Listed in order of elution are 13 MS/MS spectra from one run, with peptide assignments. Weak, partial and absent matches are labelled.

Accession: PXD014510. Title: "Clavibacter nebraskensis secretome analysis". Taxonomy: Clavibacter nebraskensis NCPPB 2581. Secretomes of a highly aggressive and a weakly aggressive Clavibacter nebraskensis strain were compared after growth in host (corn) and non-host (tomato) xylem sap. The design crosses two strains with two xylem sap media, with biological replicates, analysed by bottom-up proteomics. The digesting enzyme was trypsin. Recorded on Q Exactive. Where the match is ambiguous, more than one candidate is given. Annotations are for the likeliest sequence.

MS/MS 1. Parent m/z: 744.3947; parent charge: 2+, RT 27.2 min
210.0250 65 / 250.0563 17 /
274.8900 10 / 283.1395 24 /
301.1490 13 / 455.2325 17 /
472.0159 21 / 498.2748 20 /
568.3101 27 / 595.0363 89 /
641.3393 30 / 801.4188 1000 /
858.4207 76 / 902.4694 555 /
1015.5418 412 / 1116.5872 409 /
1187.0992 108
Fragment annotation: 283.1395 (b4-18) | 301.1490 (b4) | 455.2325 (b6-18) | 568.3101 (b7-18) | 801.4188 (y8) | 902.4694 (y9) | 1015.5418 (y10) | 1116.5872 (y11)
Best hit: AGATATLTPGNTTGVR (good)

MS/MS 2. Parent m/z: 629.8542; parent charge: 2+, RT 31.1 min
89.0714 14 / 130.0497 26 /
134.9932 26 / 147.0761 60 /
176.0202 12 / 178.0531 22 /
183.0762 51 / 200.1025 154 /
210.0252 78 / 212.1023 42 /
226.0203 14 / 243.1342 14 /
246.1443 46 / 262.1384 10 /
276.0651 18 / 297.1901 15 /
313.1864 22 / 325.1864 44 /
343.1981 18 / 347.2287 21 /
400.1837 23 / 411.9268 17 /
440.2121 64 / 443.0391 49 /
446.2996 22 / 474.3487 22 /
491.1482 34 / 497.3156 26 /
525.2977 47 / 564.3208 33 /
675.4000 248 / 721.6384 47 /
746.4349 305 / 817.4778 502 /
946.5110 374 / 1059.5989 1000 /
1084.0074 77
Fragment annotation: 183.0762 (b2-17) | 200.1025 (b2) | 243.1342 (internal LE) | 313.1864 (b3) | 347.2287 (y3) | 446.2996 (y4) | 675.4000 (y7) | 746.4349 (y8) | 817.4778 (y9) | 946.5110 (y10) | 1059.5989 (y11)
Best hit: AQLEAAGATVTVK (firm)

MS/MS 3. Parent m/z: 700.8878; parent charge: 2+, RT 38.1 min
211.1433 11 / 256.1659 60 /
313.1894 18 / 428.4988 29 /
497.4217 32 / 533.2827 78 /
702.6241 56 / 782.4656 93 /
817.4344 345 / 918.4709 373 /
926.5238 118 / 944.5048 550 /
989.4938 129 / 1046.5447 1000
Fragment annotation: 256.1659 (b3) | 313.1894 (internal GVVG) | 533.2827 (y5) | 817.4344 (y8) | 918.4709 (y9) | 1046.5447 (y11)
Best hit: VGVVGATGQVGAVMR (good)

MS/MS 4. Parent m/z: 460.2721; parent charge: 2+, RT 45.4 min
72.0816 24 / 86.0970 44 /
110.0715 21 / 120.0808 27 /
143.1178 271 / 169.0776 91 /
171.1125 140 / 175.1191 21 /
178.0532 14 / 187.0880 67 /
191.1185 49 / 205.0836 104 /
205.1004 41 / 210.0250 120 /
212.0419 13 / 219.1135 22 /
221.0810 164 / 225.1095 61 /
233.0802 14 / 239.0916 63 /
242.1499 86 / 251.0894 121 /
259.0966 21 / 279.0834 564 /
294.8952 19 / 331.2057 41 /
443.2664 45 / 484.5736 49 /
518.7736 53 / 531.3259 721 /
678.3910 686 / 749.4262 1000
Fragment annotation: 72.0816 (immonium V) | 86.0970 (immonium L/I) | 120.0808 (immonium F) | 143.1178 (a2) | 171.1125 (b2) | 175.1191 (y1) | 191.1185 (internal AF-28) | 219.1135 (internal AF) | 242.1499 (b3) | 331.2057 (y3) | 531.3259 (y5) | 678.3910 (y6) | 749.4262 (y7)
Best hit: GIAFSLGVR (firm)

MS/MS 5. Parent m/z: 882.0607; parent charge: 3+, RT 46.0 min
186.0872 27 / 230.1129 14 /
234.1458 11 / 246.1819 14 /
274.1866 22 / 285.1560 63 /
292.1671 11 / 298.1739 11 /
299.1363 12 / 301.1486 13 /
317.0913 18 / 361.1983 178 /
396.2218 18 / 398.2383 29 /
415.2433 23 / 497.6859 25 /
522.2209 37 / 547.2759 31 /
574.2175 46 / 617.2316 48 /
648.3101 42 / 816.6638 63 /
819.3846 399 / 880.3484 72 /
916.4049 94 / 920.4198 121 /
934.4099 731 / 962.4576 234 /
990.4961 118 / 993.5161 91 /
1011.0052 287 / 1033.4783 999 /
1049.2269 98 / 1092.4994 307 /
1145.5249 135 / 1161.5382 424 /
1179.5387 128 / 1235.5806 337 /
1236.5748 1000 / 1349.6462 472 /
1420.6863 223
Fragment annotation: 230.1129 (internal SAA) | 246.1819 (y2) | 301.1486 (internal AASA) | 317.0913 (b3-18) | 547.2759 (y5) | 617.2316 (b7-18) | 819.3846 (y8) | 916.4049 (y9-18) | 934.4099 (y9) | 1033.4783 (y10) | 1161.5382 (y11)
Best hit: C(cam)SSAASAFSGQMANLQVDGTNDADVK (tentative)

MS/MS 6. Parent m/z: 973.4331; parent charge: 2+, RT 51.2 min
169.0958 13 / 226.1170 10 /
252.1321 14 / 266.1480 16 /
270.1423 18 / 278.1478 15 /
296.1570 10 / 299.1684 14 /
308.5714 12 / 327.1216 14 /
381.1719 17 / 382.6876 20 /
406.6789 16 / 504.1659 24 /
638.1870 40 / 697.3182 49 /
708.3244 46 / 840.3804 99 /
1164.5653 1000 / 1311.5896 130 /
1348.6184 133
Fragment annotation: 226.1170 (internal PGA) | 504.1659 (b5-18) | 840.3804 (y7) | 1164.5653 (y11) | 1311.5896 (y12)
Best hit: FDGSDLM(ox)PGAVGTDSFWK (tentative)

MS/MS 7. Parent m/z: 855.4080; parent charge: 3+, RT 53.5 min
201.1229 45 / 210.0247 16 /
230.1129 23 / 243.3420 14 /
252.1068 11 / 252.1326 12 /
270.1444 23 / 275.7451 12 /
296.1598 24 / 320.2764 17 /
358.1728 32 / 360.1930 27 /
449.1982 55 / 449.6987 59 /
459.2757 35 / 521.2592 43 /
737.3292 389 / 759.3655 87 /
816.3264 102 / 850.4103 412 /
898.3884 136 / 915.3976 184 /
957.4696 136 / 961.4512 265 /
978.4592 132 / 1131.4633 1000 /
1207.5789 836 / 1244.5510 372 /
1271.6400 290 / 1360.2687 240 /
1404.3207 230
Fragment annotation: 201.1229 (internal TV) | 230.1129 (internal TQ) | 252.1068 (b2) | 358.1728 (internal TQQ) | 449.1982 (b8-18^2) | 449.6987 (b8-18^2 13C) | 521.2592 (y5) | 737.3292 (y7) | 816.3264 (b7) | 850.4103 (y8) | 915.3976 (b8) | 961.4512 (y9-17) | 978.4592 (y9) | 1131.4633 (b10) | 1207.5789 (y11) | 1244.5510 (b11)
Best hit: NHYDNATVTDLITQQLSEADSTK (good)

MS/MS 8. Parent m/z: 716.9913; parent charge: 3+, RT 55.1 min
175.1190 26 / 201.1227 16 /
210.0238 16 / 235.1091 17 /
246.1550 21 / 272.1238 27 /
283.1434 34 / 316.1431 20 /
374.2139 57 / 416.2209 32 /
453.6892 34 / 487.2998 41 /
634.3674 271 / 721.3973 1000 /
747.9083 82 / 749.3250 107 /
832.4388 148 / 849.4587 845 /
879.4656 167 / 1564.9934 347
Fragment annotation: 175.1190 (y1) | 235.1091 (internal SF) | 246.1550 (y2) | 283.1434 (a2) | 374.2139 (y3) | 487.2998 (y4) | 634.3674 (y5) | 721.3973 (y6) | 832.4388 (y7-17) | 849.4587 (y7)
Best hit: FYDGDAMSQGDIQSFLQAR (good)

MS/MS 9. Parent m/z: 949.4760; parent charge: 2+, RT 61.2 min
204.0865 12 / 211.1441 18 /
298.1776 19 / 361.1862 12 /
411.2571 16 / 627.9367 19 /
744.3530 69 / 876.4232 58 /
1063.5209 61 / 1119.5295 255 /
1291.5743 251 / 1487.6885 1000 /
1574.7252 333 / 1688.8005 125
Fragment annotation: 211.1441 (b2) | 298.1776 (internal PLS) | 361.1862 (y3) | 411.2571 (b4) | 744.3530 (y13^2) | 876.4232 (y7) | 1119.5295 (y9) | 1291.5743 (y11) | 1487.6885 (y13) | 1574.7252 (y14)
Best hit: LPLSPVGDGWWTLDADR (good)

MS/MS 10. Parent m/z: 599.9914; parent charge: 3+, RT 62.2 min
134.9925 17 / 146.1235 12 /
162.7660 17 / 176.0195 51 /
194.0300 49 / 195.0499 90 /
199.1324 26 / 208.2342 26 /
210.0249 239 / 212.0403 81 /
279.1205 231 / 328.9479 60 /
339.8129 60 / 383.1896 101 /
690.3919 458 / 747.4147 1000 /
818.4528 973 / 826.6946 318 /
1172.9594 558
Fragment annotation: 690.3919 (y6) | 747.4147 (y7) | 818.4528 (y8)
Best hit: MSSYITALIAGPYGVVR (tentative)

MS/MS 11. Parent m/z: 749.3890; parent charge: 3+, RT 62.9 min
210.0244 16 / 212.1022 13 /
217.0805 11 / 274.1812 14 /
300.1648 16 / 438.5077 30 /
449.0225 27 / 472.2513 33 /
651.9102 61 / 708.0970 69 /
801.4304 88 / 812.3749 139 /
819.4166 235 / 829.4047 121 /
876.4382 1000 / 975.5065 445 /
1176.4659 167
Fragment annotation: 212.1022 (b2-18) | 217.0805 (internal SE) | 812.3749 (b7-17) | 819.4166 (y9) | 829.4047 (b7) | 876.4382 (y10) | 975.5065 (y11)
Best hit: QTEITQQISEIVGGADALASSK (tentative)

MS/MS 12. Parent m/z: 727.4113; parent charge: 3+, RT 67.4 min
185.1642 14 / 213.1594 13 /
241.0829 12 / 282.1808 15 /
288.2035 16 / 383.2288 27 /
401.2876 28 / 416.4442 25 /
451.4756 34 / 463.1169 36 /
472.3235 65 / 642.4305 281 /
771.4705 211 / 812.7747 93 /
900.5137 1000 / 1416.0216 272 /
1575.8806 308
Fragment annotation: 185.1642 (a2) | 213.1594 (b2) | 282.1808 (internal LPA) | 288.2035 (y2) | 383.2288 (internal PALT) | 401.2876 (y3) | 472.3235 (y4) | 642.4305 (y6) | 771.4705 (y7) | 900.5137 (y8)
Best hit: VLPALTITDEQVEEGLAIIR (good)

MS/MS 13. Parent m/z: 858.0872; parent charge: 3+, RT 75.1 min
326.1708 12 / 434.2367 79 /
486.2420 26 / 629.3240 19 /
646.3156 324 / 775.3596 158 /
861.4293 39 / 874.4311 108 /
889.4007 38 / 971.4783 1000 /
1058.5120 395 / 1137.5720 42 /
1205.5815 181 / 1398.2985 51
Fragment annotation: 326.1708 (internal PVE) | 434.2367 (y4) | 486.2420 (y9^2) | 629.3240 (b6-18) | 646.3156 (y6) | 775.3596 (y7) | 861.4293 (b8) | 874.4311 (y8) | 971.4783 (y9) | 1058.5120 (y10) | 1137.5720 (b10) | 1205.5815 (y11)
Best hit: VDLTAFVDYITEFSPVEPDSATR (good)